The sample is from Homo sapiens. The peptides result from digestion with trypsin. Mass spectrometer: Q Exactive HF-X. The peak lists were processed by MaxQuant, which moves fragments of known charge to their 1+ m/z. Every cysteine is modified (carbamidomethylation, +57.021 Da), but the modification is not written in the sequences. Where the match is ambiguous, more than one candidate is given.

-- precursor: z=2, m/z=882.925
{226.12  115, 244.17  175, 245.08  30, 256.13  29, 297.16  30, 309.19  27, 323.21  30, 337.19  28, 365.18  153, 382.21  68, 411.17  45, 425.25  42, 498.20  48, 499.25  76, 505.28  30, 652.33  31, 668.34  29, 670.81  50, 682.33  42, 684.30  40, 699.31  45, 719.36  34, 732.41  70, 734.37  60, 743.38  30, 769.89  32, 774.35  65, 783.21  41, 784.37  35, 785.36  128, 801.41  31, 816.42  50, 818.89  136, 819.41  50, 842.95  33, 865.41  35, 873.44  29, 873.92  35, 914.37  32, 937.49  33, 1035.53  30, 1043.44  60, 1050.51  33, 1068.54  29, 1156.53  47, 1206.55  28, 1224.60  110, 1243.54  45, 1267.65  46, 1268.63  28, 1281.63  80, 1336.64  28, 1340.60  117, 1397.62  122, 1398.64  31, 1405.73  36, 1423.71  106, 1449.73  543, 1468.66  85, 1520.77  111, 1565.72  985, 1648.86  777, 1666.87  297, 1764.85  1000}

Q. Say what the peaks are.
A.
m/z 244.17: y2
m/z 411.17: y3
m/z 498.20: y4
m/z 684.30: y6
m/z 785.36: y7
m/z 914.37: y8
m/z 1043.44: y9
m/z 1156.53: y10
m/z 1243.54: y11
m/z 1340.60: y12
m/z 670.81: y12^2
m/z 1397.62: y13
m/z 699.31: y13^2
m/z 1468.66: y14
m/z 1565.72: y15
m/z 818.89: y16^2
m/z 425.25: b5
m/z 1267.65: b13
m/z 816.42: y8-H3PO4
m/z 734.37: y15-H3PO4^2
m/z 774.35: y15-H2O^2
m/z 769.89: y16-H3PO4^2
m/z 505.28: b6-NH3
m/z 1423.71: b15-H3PO4
m/z 1520.77: b16-H3PO4
m/z 873.92: precursor-H2O^2
m/z 1764.85: precursor
m/z 226.12: int. PAG
m/z 297.16: int. APAG

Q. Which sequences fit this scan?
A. KAPAGPSLEETSVSS[+79.9663]PK
Certainty: high, 98%

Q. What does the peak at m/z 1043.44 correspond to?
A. The peak at m/z 1043.44 is assigned to y9, which represents the last 9 residues (EETSVSSPK), charge 1+.

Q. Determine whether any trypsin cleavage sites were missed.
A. The sequence shows 1: after K1.